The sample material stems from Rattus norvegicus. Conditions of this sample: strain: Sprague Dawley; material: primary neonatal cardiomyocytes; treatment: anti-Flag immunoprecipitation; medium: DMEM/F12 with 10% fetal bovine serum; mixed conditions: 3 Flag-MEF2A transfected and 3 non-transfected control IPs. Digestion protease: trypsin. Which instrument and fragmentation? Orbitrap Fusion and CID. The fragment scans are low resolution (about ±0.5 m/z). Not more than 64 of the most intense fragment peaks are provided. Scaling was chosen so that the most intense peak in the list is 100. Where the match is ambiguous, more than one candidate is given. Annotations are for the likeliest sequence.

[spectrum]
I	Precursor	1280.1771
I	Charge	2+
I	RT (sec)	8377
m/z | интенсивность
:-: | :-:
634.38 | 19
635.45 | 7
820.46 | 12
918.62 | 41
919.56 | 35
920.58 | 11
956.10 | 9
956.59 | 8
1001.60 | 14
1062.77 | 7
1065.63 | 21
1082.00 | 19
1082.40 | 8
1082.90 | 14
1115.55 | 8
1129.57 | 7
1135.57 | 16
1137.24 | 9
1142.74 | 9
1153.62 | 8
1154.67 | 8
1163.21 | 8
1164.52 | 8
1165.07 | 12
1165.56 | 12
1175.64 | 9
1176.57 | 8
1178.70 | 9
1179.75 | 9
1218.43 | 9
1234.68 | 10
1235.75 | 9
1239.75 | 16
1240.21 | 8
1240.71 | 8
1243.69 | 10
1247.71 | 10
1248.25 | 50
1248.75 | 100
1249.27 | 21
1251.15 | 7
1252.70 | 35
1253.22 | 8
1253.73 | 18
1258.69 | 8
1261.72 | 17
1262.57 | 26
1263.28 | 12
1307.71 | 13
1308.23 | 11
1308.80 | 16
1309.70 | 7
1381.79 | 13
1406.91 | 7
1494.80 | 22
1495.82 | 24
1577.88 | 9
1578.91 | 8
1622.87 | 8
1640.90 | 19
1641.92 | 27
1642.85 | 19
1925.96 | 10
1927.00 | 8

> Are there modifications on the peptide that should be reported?
Yes. Present: an iTRAQ 8-plex tag on the N-terminus, oxidation on M11 and an iTRAQ 8-plex tag on K16.

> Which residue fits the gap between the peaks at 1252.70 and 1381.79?
It works out to 129.09, which fits glutamate (E) (residue mass 129.04).

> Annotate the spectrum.
b3 = 634.38, b3 isotope = 635.45, b4 = 820.46, y5 = 918.62, y6 = 1065.63, b7-H2O = 1135.57, b7 = 1153.62, y7 = 1178.70, b8-H2O = 1234.68, b8-H2O isotope = 1235.75, b8 = 1252.70, y8 = 1307.71, b9 = 1381.79, y9 = 1406.91, b10 = 1494.80, b10 isotope = 1495.82, y11-H2O = 1622.87, y11 = 1640.90, b11 = 1641.92, b11 isotope = 1642.85, y13 = 1925.96, y13 isotope = 1927.00

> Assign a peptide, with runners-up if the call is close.
[iTRAQ8plex]-TIDWVSFVEIM[Oxidation]PQNQK[iTRAQ8plex], probability 99%

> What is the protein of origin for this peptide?
ATP synthase peripheral stalk subunit d, mitochondrial (Atp5pd, P31399), residues 10 to 25; it is shared, with other genes numbering 1.